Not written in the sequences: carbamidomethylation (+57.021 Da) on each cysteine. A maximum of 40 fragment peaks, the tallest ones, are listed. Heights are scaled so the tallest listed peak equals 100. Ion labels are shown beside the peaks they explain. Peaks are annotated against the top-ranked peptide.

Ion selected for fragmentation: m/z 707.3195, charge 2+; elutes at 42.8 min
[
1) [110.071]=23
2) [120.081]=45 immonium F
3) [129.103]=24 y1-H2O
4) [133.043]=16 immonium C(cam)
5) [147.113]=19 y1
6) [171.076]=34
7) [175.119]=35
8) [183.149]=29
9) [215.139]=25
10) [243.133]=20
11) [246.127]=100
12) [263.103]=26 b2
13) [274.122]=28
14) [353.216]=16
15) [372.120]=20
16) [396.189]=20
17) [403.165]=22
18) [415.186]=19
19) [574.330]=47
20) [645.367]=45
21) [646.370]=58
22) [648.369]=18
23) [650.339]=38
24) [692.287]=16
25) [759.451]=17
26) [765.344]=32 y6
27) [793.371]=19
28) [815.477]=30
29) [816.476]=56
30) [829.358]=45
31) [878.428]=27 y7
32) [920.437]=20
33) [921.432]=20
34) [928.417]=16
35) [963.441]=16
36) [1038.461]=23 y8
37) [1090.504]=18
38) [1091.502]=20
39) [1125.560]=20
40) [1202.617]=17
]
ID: FDLCLTEEQMK (99%)
Modifications: only the fixed ones
Elemental formula: C60H96N14O21S2
Intensity explained: 19%
Taxon: Bos taurus

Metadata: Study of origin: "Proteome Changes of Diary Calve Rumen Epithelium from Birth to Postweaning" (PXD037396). The sample was sourced from Bos taurus. Sample conditions: strain: Holstein; material: rumen epithelium. Proteins were proteolysed with trypsin. Precursors were fragmented using HCD; instrument: Q Exactive HF.